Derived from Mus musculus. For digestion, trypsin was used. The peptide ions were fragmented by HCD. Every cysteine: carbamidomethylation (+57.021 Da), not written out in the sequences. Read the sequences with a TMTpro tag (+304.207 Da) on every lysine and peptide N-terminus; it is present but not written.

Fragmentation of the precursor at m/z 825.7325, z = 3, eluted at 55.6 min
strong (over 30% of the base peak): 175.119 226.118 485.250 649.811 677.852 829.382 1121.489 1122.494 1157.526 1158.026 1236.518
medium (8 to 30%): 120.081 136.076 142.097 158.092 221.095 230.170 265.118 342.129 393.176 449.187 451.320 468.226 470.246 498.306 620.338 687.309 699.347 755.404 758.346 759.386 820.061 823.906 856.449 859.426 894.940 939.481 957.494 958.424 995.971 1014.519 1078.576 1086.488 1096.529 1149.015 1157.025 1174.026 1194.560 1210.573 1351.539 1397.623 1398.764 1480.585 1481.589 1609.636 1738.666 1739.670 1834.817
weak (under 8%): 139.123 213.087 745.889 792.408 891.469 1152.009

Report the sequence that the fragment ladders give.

At charge 3+, a precursor m/z of 825.7325 gives a neutral mass of 2474.176 Da.

Here is the y series, read from the C-terminus and starting from water plus a proton (19.018):
y1 175.119: +156.101 = R
y3 485.250: +310.131 = tentatively F + Y, order unknown
y5 687.309: +202.059 = tentatively A + M, or D + S, order unknown
y6 758.346: +71.037 = A
y7 829.382: +71.036 = A
y8 958.424: +129.042 = E
y9 1121.489: +163.065 = Y
y10 1236.518: +115.029 = D
y11 1351.539: +115.021 = D
y12 1480.585: +129.046 = E
y13 1609.636: +129.051 = E
y14 1738.666: +129.030 = E
Final y -> MH+: 736.52 = K(+304.21) with the terminal +304.21

These singly charged ions give only part of the sequence: KEEEDDYEAA<gap 202.059><gap 310.131>R.

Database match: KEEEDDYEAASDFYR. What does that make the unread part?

202.059 = SD (calculated 202.059)
310.131 = FY (calculated 310.132)
Calculated mass 2474.173 Da; observed 2474.176 Da.

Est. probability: 99%
Marked peaks: {"y3": 485.250, "b6^2": 677.852, "y9 isotope": 1122.494, "y9": 1121.489, "y1": 175.119, "y10": 1236.518, "y7": 829.382, "b8^2": 823.906, "Y immonium": 136.076, "b12^2": 995.971, "b5^2": 620.338, "y6": 758.346, "y14 isotope": 1739.670, "b9^2": 859.426, "y8": 958.424, "b7^2": 759.386, "prec-NH3^3": 820.061, "y14": 1738.666, "F immonium": 120.081, "y5": 687.309, "b10^2": 894.940, "y11": 1351.539, "y12 isotope": 1481.589, "y12": 1480.585, "b3^2": 498.306, "y1-NH3": 158.092, "y3-NH3": 468.226, "y13": 1609.636}